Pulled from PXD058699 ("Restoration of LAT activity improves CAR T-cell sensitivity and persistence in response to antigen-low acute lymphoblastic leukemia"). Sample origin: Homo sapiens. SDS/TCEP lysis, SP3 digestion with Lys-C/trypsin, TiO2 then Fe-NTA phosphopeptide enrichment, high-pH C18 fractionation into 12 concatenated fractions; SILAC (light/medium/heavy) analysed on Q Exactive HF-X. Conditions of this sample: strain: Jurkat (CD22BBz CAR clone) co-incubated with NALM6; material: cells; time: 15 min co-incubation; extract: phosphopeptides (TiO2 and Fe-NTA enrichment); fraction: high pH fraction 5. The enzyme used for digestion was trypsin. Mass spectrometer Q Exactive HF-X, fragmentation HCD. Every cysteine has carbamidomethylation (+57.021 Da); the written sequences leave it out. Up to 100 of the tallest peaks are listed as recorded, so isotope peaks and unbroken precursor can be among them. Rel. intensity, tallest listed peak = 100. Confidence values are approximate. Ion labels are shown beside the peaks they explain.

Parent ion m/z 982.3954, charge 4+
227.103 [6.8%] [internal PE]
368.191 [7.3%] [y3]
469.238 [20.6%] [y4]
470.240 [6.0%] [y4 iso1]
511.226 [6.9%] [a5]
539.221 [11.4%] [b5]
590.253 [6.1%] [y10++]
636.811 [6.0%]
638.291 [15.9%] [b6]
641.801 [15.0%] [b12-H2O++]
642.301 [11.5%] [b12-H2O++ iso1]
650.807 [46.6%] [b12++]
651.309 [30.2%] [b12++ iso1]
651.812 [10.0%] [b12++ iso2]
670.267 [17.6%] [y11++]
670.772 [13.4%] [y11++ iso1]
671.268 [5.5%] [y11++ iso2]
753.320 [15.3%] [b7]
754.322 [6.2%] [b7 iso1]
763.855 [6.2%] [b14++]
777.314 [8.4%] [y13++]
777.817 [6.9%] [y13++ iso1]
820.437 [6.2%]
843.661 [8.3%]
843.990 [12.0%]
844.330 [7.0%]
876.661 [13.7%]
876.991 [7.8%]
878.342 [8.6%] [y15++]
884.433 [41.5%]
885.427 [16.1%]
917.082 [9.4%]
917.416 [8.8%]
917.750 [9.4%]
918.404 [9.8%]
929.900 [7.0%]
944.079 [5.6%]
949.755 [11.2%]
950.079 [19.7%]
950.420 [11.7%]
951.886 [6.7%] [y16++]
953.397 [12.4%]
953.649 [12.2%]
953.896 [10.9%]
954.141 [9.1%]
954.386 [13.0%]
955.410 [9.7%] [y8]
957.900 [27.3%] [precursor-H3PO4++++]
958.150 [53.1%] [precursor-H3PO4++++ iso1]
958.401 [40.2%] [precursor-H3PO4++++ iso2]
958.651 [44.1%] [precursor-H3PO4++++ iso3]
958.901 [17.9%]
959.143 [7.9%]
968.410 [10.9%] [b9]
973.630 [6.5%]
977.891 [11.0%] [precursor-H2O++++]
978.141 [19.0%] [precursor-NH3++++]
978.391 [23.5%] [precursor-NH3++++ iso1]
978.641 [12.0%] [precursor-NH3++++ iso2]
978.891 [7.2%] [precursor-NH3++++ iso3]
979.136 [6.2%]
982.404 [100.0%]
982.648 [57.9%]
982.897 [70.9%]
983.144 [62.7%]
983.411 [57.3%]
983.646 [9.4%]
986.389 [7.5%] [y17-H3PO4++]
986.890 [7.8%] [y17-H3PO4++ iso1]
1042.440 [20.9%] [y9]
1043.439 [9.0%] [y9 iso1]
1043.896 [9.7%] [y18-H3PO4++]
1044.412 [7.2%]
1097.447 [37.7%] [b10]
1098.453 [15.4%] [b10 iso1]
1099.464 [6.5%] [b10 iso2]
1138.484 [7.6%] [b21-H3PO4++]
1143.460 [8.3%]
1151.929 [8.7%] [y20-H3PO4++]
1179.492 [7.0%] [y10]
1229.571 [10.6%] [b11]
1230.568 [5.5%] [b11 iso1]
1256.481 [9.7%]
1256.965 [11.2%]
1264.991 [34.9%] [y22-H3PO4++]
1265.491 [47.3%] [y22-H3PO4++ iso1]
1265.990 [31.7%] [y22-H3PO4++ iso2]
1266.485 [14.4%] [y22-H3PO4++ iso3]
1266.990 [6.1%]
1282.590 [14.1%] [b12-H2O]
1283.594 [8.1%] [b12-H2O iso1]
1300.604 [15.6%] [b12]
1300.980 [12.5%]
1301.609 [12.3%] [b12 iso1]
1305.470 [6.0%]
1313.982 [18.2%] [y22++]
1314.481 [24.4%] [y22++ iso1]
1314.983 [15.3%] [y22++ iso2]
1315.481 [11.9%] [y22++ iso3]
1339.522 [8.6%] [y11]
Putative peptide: GSQEHVDSQEK[+4.0251]APETDDS[+79.9663]FSDVDCHSNQEDTGCK[+4.0251] 0.90; alternatively GSQEHVDSQEK[+4.0251]APETDDSFS[+79.9663]DVDCHSNQEDTGCK[+4.0251] 0.05
Molecular formula: C151H221[2H]8N46O71PS2
Mass error: +3.1 ppm
Intensity explained: 57%
Bonds covered: 17 of 33
Order not fixed by the main ion series: G1-H5, S8-Q9, P13-E14, T15-S18, S20-D21, V22-D23, N27-D30, G32-K34